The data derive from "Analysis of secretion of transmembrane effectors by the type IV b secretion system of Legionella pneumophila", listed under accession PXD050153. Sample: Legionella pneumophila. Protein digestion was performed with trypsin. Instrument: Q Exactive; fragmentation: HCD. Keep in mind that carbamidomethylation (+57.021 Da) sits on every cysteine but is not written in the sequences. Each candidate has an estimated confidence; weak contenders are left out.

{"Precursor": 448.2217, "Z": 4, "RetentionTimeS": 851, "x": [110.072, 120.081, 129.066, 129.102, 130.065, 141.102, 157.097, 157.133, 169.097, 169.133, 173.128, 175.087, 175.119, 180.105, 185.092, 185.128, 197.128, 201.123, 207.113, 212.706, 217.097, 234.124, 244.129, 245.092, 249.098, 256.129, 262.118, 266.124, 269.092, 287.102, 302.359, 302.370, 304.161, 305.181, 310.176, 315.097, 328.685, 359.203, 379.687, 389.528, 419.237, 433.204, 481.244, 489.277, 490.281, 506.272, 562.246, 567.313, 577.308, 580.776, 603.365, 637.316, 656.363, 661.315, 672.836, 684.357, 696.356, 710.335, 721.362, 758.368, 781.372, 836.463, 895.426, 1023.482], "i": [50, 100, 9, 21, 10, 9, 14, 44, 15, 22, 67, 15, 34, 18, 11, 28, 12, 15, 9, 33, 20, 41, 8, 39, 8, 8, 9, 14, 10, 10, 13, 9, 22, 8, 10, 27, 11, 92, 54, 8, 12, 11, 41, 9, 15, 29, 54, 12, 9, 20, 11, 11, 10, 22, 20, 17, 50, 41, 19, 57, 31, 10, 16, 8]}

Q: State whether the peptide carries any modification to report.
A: None.

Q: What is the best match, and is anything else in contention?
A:
- NFSPAIHQHPVEEER - 99%

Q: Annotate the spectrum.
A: immonium H at 110.07, immonium F at 120.08, internal-PA-CO at 141.10, internal-SP-CO at 157.10, internal-AI-CO at 157.13, internal-PA at 169.10, internal-PV-CO at 169.13, y1 at 175.12, internal-SP at 185.09, internal-AI at 185.13, internal-PV at 197.13, a2 at 234.12, b2-NH3 at 245.09, internal-SPA at 256.13, b2 at 262.12, internal-HQ at 266.12, y2 at 304.16, y6++ at 379.69, internal-PAIH at 419.24, y3 at 433.20, y12+++ at 481.24, y4 at 562.25, y9++ at 580.78, y10++ at 637.32, y5 at 661.32, y11++ at 672.84, internal-PAIHQH at 684.36, y12++ at 721.36, y6 at 758.37, y8 at 1023.48
Probably co-isolated: IKHEIGSAFPSR [z=3] - y3 at 359.20, y4 at 506.27, y5 at 577.31, b8 at 836.46